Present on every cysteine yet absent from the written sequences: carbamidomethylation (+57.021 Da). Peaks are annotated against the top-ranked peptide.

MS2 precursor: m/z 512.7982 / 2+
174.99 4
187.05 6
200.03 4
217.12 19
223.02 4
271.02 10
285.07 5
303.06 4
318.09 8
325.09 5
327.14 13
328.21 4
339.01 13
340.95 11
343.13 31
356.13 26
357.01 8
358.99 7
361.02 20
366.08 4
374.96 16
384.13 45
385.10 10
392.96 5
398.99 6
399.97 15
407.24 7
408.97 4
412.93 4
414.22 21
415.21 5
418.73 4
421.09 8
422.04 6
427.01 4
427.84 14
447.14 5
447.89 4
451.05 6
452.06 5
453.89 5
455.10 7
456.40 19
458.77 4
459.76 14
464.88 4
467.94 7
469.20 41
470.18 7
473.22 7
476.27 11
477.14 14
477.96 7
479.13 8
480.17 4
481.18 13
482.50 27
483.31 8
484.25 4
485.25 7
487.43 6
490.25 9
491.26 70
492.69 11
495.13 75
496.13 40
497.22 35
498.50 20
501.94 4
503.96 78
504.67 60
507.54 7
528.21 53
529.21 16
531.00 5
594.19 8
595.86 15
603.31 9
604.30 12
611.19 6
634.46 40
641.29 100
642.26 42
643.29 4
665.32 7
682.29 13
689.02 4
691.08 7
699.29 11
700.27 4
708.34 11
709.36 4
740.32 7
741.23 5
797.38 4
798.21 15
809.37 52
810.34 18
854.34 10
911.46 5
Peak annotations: 174.99 y1, 200.03 a3, 285.07 b4, 325.09 y3-H2O, 343.13 y3, 356.13 a5, 366.08 b5-H2O, 384.13 b5, 385.10 b5 isotope, 414.22 y4, 415.21 y4 isotope, 427.84 y9 2+, 456.40 y10 2+, 503.96 prec-H2O 2+, 504.67 prec-NH3 2+, 528.21 y5, 529.21 y5 isotope, 594.19 b7-NH3, 611.19 b7, 641.29 y6, 642.26 y6 isotope, 665.32 b8-NH3, 682.29 b8, 740.32 y7, 797.38 y8, 854.34 y9, 911.46 y10
Best hit: LGGGVINAPAR - confident
Modifications: none | Formula: C44H77N15O13 | Matched intensity: 40% | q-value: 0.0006 | Source protein: Acetolactate synthase isozyme 1 large subunit (ilvB, P08142) | Location: 218-228 | Neutral mass: 1023.582 Da | Specificity: one end was not made by the enzyme

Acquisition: The specimen is from Escherichia coli. The sample: method: C18 nanoLC, Orbitrap Fusion Lumos, positive mode, DDA CID. The proteins had been digested by trypsin. The spectra were recorded with CID fragmentation. Fragment masses are of low resolution, good to about 0.5 m/z.